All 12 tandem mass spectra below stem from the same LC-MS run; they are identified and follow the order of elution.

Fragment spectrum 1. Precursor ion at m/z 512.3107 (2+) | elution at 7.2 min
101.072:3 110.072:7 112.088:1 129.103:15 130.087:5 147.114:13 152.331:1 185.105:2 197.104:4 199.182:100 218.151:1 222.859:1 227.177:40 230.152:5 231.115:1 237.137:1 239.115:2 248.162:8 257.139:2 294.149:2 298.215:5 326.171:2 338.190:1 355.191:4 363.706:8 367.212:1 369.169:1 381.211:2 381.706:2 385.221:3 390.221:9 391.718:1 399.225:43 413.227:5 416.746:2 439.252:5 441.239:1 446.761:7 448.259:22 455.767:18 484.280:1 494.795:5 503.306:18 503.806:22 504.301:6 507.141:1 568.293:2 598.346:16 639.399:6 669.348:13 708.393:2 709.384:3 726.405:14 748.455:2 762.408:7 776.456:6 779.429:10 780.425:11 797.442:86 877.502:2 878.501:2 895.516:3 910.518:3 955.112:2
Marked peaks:
  199.182 a2
  797.442 y7
  399.225 y7++
  227.177 b2
  503.806 precursor-H2O++ isotope
  503.306 precursor-H2O++
  455.767 y8++
  598.346 y5
  129.103 y1-H2O
  726.405 y6
  147.114 y1
  779.429 y7-H2O
  390.221 y7-H2O++
  248.162 y2
  363.706 y6++
  110.072 immonium H
  446.761 y8-H2O++
  639.399 b6
  776.456 b7
  439.252 b8++
  230.152 y2-H2O
  413.227 internal-AQGR
  298.215 b3
  130.087 y1-NH3
  355.191 y6-NH3++
  101.072 immonium Q
  385.221 y3
  709.384 y6-NH3
  910.518 y8
  708.393 y6-H2O
  877.502 b8
  239.115 internal-HT
  367.212 y3-H2O
  112.088 immonium R-NH3
Likeliest peptide: LIAQGRHTK (very high, 99%)
Observed mass: 1022.607 Da

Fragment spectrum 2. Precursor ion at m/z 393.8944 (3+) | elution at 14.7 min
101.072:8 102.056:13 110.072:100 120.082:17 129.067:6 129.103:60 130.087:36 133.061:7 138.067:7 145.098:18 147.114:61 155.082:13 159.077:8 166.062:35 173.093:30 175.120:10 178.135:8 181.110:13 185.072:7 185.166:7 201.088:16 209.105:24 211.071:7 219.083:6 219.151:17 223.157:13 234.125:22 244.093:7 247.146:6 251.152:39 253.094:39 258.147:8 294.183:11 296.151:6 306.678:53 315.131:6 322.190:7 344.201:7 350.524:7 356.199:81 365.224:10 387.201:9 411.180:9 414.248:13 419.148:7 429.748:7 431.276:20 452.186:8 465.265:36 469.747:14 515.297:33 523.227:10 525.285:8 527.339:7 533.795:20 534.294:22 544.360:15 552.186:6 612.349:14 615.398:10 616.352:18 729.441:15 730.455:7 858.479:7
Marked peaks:
  110.072 immonium H
  356.199 y9+++
  147.114 y1
  129.103 y1-H2O
  251.152 b2
  130.087 y1-NH3
  465.265 y8++
  534.294 y9++ isotope
  533.795 y9++
  431.276 y3
  729.441 y6
  544.360 y4
  102.056 immonium E
  223.157 a2
  414.248 y3-NH3
  365.224 y6++
  615.398 y5
  258.147 y2-NH3
  101.072 immonium Q
  525.285 y9-NH3++
  527.339 y4-NH3
  858.479 y7
  429.748 y7++
  322.190 b3
  315.131 internal-AEN
Likeliest peptide: IHAENAIRQK (very high, 99%)
Observed mass: 1178.661 Da

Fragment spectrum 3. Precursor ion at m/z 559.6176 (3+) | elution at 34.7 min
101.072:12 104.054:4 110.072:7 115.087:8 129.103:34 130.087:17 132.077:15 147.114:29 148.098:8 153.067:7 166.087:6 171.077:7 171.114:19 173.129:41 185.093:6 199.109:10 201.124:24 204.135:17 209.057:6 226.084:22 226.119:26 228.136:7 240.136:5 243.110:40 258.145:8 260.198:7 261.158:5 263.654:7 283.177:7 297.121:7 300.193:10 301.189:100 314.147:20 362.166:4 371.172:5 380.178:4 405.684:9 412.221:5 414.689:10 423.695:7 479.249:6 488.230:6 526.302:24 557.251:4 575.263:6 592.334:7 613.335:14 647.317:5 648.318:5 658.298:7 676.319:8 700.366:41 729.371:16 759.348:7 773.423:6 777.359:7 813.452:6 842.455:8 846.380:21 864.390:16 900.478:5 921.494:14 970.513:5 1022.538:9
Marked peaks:
  301.189 y3
  700.366 y7
  173.129 internal-SI-CO
  129.103 y1-H2O
  147.114 y1
  226.119 internal-PQ
  201.124 internal-SI
  526.302 y5
  846.380 b8-H2O
  130.087 y1-NH3
  204.135 y2
  864.390 b8
  613.335 y6
  101.072 immonium Q
  283.177 y3-H2O
  759.348 b7-H2O
  423.695 b8-H2O++
  658.298 b6-H2O
  263.654 y5++
  777.359 b7
  575.263 b5
  185.093 internal-SP
  488.230 b4
  813.452 y8
  412.221 y4-NH3
  900.478 y9
  104.054 immonium M
  557.251 b5-H2O
  380.178 b7-H2O++
Likeliest peptide: ERAMSTTSISSPQPGK (very high, 99%)
Observed mass: 1675.831 Da

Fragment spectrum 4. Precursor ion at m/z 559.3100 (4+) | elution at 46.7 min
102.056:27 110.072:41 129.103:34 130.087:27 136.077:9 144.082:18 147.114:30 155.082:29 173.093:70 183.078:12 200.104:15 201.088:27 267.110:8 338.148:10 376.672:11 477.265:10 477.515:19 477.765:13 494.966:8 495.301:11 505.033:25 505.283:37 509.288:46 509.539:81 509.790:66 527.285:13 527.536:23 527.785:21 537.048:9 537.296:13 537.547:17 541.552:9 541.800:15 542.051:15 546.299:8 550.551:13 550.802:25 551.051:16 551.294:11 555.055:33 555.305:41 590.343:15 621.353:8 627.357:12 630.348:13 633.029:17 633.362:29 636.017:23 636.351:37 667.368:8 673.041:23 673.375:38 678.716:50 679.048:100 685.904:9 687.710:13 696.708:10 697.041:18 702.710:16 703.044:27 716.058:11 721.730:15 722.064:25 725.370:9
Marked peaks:
  679.048 y16+++ isotope
  509.539 y16++++ isotope
  173.093 a2
  509.790 y16++++ 2nd isotope
  678.716 y16+++
  509.288 y16++++
  110.072 immonium H
  555.305 precursor-NH3++++ isotope
  129.103 y1-H2O
  555.055 precursor-NH3++++
  147.114 y1
  633.362 y15+++ isotope
  201.088 b2
  130.087 y1-NH3
  102.056 immonium E
  722.064 y17+++ isotope
  697.041 b17+++ isotope
  633.029 y15+++
  542.051 y17++++ 2nd isotope
  721.730 y17+++
  541.800 y17++++ isotope
  183.078 b2-H2O
  495.301 y12+++ isotope
  376.672 b6++
  338.148 b3
  696.708 b17+++
  541.552 y17++++
  494.966 y12+++
Likeliest peptide: AEHERELALRNELIRQEK (high, 90%)
Observed mass: 2233.211 Da

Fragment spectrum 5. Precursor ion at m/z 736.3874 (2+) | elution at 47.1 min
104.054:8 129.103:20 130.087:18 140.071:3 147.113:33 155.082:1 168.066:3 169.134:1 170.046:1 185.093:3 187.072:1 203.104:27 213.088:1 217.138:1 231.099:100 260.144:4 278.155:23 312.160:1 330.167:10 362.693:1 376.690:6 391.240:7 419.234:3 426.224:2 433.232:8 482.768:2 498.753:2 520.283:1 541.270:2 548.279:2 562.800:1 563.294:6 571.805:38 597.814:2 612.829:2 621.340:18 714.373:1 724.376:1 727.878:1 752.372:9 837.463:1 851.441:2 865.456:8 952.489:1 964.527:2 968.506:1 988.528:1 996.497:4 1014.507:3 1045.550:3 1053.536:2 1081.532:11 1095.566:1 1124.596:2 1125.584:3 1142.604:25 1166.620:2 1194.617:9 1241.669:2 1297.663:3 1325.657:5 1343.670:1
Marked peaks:
  231.099 b2
  571.805 y10++
  147.113 y1
  203.104 a2
  1142.604 y10
  278.155 y2
  129.103 y1-H2O
  130.087 y1-NH3
  621.340 y11++
  1081.532 b10
  330.167 b3
  1194.617 b11
  104.054 immonium M
  391.240 y3
  1325.657 b12
  260.144 y2-H2O
  1045.550 y9
  1125.584 y10-NH3
  1297.663 a12
  1166.620 a11
  1053.536 a10
  541.270 b10++
  597.814 b11++
  1124.596 y10-H2O
  1241.669 y11
  612.829 y11-NH3++
  727.878 precursor-NH3++
  952.489 b9
  988.528 y8
  562.800 y10-H2O++
  520.283 y4
  213.088 b2-H2O
  155.082 internal-PG
  312.160 b3-H2O
Likeliest peptide: TEVPGPRSQELMK (very high, 99%)
Observed mass: 1470.760 Da

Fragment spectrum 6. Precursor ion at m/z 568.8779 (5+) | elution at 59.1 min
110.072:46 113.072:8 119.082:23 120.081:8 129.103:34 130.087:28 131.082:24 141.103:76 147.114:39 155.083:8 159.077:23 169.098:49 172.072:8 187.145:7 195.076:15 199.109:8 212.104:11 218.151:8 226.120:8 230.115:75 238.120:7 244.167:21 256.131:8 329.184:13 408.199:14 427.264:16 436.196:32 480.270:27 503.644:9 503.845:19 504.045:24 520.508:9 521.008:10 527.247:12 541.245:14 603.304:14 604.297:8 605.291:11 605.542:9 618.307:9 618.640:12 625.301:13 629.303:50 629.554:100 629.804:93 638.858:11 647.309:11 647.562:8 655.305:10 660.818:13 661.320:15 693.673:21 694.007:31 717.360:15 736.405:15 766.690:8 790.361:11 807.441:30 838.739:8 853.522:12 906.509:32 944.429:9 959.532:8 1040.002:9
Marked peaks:
  110.072 immonium H
  147.114 y1
  129.103 y1-H2O
  436.196 internal-PGSGH
  694.007 y20+++ isotope
  130.087 y1-NH3
  480.270 y9++
  131.082 a2
  159.077 b2
  693.673 y20+++
  661.320 y19+++
  717.360 y13++
  603.304 y11++
  625.301 b8
  660.818 y12++
  618.640 y18+++ isotope
  212.104 internal-GPG
  618.307 y18+++
  1040.002 y20++
  226.120 internal-APG
  838.739 y25+++
  959.532 y9
  256.131 b3
  218.151 y2
  238.120 b3-H2O
Likeliest peptide: ASPAPGSGHPEGPGAHLDMN[+0.9840]SLDRAQAAK (high, 90%)
Observed mass: 2839.353 Da

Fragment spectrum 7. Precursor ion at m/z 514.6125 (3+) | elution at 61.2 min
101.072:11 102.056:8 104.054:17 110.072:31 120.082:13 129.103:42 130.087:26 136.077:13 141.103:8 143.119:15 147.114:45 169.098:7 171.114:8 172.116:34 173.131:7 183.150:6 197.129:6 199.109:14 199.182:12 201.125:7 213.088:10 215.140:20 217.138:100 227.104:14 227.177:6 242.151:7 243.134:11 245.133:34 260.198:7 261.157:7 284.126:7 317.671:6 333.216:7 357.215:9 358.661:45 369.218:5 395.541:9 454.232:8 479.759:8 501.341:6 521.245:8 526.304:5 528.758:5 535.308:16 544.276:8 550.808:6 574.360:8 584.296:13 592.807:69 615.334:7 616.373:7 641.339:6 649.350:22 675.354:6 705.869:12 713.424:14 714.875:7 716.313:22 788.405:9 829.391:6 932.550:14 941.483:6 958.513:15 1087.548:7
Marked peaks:
  217.138 a2
  592.807 y10++
  147.114 y1
  129.103 y1-H2O
  245.133 b2
  130.087 y1-NH3
  649.350 y11++
  104.054 immonium M
  143.119 internal-GI-CO
  958.513 y8
  199.109 internal-PE-CO
  227.104 internal-PE
  584.296 y10-NH3++
  199.182 internal-IL-CO
  101.072 immonium Q
  788.405 y6
  395.541 y10+++
  544.276 y9++
  102.056 immonium E
  479.759 y8++
  171.114 internal-GI
  1087.548 y9
  261.157 y2
  284.126 internal-PEG
  242.151 internal-IQ
  641.339 b6
  227.177 internal-IL
  941.483 y8-NH3
Likeliest peptide: MILPEGIQRENNK (very high, 99%)
Observed mass: 1540.816 Da

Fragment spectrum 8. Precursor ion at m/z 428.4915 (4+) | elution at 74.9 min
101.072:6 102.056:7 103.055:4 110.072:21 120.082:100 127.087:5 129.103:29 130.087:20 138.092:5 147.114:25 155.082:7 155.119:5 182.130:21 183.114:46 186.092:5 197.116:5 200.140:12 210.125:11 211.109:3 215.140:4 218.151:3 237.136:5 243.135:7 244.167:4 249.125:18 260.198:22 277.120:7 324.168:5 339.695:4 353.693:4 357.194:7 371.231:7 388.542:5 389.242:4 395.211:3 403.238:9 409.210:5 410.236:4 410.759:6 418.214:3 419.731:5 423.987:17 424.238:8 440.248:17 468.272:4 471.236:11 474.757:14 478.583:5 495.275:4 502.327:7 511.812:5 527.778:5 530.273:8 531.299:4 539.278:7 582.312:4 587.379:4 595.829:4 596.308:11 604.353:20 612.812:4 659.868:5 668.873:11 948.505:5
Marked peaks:
  120.082 immonium F
  129.103 y1-H2O
  147.114 y1
  260.198 y2
  110.072 immonium H
  604.353 y10++
  130.087 y1-NH3
  249.125 internal-FE-CO
  423.987 precursor-H2O++++
  200.140 a2
  596.308 b10-H2O++
  210.125 b2-H2O
  471.236 b8-H2O++
  668.873 y11++
  403.238 y10+++
  424.238 precursor-NH3++++
  371.231 y3-H2O
  243.135 internal-LE
  277.120 internal-FE
  102.056 immonium E
  502.327 y4
  357.194 b3-H2O
  101.072 a1
  511.812 y8++
  659.868 y11-H2O++
  527.778 b9-H2O++
  495.275 y12+++
  215.140 internal-LE-CO
  389.242 y3
  211.109 b2-NH3
Likeliest peptide: QVFEGQNRIHLEIK (very high, 99%)
Observed mass: 1709.937 Da

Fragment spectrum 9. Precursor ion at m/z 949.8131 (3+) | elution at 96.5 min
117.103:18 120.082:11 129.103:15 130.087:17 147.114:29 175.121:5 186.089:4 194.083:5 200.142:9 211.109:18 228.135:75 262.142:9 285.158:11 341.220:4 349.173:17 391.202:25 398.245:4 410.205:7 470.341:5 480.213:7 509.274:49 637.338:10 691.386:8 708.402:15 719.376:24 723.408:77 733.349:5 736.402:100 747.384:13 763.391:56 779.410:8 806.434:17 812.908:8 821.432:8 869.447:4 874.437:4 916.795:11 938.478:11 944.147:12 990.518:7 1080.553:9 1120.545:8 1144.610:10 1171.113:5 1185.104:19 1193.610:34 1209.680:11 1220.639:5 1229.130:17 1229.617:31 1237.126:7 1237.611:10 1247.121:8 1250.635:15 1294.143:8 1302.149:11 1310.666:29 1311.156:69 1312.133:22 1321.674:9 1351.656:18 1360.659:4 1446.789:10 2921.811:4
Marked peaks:
  228.135 b2
  1193.610 y21++
  147.114 y1
  1310.666 y23++
  391.202 b3
  1185.104 y21-NH3++
  211.109 b2-NH3
  130.087 y1-NH3
  1229.130 y22++
  349.173 y3
  129.103 y1-H2O
  944.147 precursor-NH3+++
  916.795 y24+++
  1302.149 y23-NH3++
  120.082 immonium F
  1080.553 y19++
  262.142 y2
  200.142 a2
  812.908 y14++
  480.213 y4
  990.518 b18++
Likeliest peptide: VQYAPERPGPQPTAETTRQFLMSDK (high, 90%)
Observed mass: 2846.417 Da

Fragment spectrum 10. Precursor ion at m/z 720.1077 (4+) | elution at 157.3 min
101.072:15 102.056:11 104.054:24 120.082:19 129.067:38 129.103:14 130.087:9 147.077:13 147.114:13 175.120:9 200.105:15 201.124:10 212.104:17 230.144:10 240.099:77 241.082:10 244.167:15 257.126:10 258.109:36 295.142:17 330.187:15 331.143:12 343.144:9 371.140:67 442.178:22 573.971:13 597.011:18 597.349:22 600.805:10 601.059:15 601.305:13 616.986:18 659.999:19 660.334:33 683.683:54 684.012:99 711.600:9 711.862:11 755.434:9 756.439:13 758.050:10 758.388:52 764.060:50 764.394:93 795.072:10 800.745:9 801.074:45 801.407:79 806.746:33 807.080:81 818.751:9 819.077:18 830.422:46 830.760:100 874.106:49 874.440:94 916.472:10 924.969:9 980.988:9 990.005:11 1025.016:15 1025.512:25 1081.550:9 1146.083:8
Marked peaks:
  830.760 y21+++ isotope
  684.012 y17+++ isotope
  874.440 y22+++ isotope
  764.394 y19+++ isotope
  807.080 y20+++ isotope
  240.099 b2-H2O
  371.140 b3-H2O
  683.683 y17+++
  764.060 y19+++
  874.106 y22+++
  830.422 y21+++
  258.109 b2
  806.746 y20+++
  660.334 y16+++ isotope
  1025.512 y17++ isotope
  104.054 immonium M
  442.178 b4-H2O
  659.999 y16+++
  120.082 immonium F
  616.986 y15+++
  200.105 internal-AQ
  101.072 immonium Q
  330.187 y5++
  1025.016 y17++
  573.971 y14+++
  331.143 internal-QMA
  102.056 a1
  230.144 y3++
  257.126 internal-QQ
  241.082 b2-NH3
  1081.550 y18++
  924.969 y15++
  175.120 y1
  980.988 y16-NH3++
Likeliest peptide: EQMAQQLAEETQGFQRTLEAERQR (very high, 99%)
Observed mass: 2876.402 Da

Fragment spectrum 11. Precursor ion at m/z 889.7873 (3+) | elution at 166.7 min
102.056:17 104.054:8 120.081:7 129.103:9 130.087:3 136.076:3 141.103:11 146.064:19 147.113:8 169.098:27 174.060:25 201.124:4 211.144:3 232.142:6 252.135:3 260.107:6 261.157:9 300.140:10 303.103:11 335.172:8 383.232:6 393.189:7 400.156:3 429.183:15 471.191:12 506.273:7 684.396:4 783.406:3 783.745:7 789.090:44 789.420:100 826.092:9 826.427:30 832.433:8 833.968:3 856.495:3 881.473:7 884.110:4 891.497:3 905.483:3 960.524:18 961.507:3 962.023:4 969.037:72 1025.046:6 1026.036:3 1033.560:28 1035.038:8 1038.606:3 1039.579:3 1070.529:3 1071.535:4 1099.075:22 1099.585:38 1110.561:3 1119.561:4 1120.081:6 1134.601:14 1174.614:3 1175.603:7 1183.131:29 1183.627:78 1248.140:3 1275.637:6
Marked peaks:
  789.420 y21+++ isotope
  1183.627 y21++ isotope
  969.037 y17++
  789.090 y21+++
  1099.585 y19++ isotope
  1183.131 y21++
  1033.560 y18++
  174.060 b1
  1099.075 y19++
  146.064 a1
  960.524 y17-NH3++
  102.056 immonium E
  429.183 internal-EPAM
  1134.601 y20++
  471.191 b4
  303.103 b2
  300.140 internal-PAM
  129.103 y1-H2O
  261.157 y2
  104.054 immonium M
  147.113 y1
  1025.046 y18-NH3++
  684.396 y12++
  884.110 precursor-NH3+++
  400.156 b3
  130.087 y1-NH3
  1174.614 y21-NH3++
Likeliest peptide: [+42.0106]-MEPAMEPETLEARINRATNPLNK (high, 90%)
Observed mass: 2666.340 Da

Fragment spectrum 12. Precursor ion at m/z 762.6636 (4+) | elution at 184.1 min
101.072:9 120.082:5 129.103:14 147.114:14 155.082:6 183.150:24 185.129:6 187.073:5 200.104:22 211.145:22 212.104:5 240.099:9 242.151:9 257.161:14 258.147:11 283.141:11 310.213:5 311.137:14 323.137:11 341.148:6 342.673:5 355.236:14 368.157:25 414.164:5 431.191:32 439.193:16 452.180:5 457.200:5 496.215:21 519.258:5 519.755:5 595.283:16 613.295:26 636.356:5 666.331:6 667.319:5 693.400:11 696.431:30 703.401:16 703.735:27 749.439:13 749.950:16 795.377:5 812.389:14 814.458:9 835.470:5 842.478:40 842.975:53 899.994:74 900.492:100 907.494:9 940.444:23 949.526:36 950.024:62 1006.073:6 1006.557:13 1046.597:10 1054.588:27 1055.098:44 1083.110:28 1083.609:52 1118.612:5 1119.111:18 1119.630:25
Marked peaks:
  900.492 y16++ isotope
  899.994 y16++
  950.024 y17++ isotope
  842.975 y15++ isotope
  1083.609 y20++ isotope
  1055.098 y19++ isotope
  842.478 y15++
  949.526 y17++
  1083.110 y20++
  703.735 y19+++ isotope
  1054.588 y19++
  613.295 b8
  368.157 b5-H2O
  940.444 b12
  200.104 internal-GAA
  496.215 b7-H2O
  703.401 y19+++
  439.193 b6-H2O
  595.283 b8-H2O
  812.389 b10
  257.161 y2-H2O
  311.137 b4-H2O
  129.103 y1-H2O
  147.114 y1
  749.439 y13++
  258.147 y2-NH3
  101.072 immonium Q
  240.099 b3-H2O
  666.331 b9-H2O
  1006.073 y18++
  636.356 y11++
  187.073 b2
  1118.612 y21++
  795.377 b10-NH3
  310.213 internal-PLV
  457.200 b6
Likeliest peptide: EGAAGAGVAQAGPLVDGELLRLQAENTALQK (high, 90%)
Observed mass: 3046.625 Da

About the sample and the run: Sample source (organism): Homo sapiens. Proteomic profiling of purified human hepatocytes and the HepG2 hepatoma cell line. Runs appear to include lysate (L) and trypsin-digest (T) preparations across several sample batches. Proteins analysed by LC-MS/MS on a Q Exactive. Recorded for this sample: method: Q Exactive, LC-MS/MS. Protein cleavage by trypsin. The method of fragmentation was HCD.